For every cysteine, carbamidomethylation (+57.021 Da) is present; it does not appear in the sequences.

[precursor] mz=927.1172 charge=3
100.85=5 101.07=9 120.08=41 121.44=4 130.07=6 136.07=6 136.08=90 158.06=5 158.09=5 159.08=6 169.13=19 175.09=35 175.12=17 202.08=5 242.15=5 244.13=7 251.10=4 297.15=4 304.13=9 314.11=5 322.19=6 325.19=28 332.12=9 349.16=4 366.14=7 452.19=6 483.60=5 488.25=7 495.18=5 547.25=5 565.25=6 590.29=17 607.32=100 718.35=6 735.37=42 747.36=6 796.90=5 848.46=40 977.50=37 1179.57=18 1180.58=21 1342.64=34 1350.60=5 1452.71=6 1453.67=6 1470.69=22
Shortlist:
1. ASYSGVSLFSNPVQYW[Oxidation]EIQPSTFR 0.40
Measured neutral mass: 2778.330 Da
Explained peaks: y5 607.32; Y immonium 136.08; y6 735.37; F immonium 120.08; y7 848.46; y8 977.50; y10 1342.64; internal PVQ 325.19; y11 1470.69; y9 M+1 1180.58; y9 1179.57; y1 175.12; y9++ 590.29; b3-H2O 304.13; internal W[Oxidation]E 332.12; Q immonium 101.07; internal YW[Oxidation] 366.14; internal SGV 244.13; y11-NH3 1453.67; b8-H2O 747.36; b2 159.08; b6 565.25; y6-NH3 718.35; y2 322.19; internal W[Oxidation]E-H2O 314.11; y1-NH3 158.09; internal IQ 242.15; internal SN 202.08; internal YW[Oxidation]E 495.18; b6-H2O 547.25; internal SY 251.10

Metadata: Species: Homo sapiens. Sample conditions: material: normal palmar fascia explant tissue; clinical group: normal (carpal tunnel surgery control). Peptides were produced with trypsin as the protease. Measured on Q Exactive.